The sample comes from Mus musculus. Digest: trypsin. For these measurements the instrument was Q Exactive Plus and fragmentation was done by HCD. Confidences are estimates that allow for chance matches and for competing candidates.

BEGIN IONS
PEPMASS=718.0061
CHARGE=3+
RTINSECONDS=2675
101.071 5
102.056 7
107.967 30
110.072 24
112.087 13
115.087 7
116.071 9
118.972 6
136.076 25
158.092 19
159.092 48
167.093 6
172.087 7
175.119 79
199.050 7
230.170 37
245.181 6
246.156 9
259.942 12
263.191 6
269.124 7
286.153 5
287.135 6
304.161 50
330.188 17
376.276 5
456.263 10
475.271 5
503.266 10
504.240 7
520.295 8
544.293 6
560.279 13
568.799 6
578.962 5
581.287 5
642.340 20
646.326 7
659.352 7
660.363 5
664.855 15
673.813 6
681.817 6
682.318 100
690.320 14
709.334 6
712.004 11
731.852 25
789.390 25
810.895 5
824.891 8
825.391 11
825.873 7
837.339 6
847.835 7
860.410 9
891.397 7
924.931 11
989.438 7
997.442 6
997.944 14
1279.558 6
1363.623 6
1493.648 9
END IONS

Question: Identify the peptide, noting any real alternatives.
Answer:
1. (tmt)-GSERPSSSSGSDVWAEER [very strong, 99%]

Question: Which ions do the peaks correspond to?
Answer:
102.056 → imm E
112.087 → imm R-NH3
158.092 → y1-NH3
159.092 → imm W
175.119 → y1
230.170 → whole tag
286.153 → y2-H2O
287.135 → y2-NH3
304.161 → y2
330.188 → b4++
475.271 → a3
503.266 → b3
504.240 → y4
581.287 → b10++
642.340 → b4-NH3
682.318 → b12++
690.320 → y5
712.004 → prec-H2O+++
731.852 → b13++
789.390 → y6
824.891 → b14++
825.391 → b14++ 13C
860.410 → b15++
924.931 → b16++
1363.623 → b12
1493.648 → y14

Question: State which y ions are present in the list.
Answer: y1, y2, y4, y5, y6 and y14.

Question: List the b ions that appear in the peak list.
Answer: b3, b4, b10, b12, b13, b14, b15 and b16.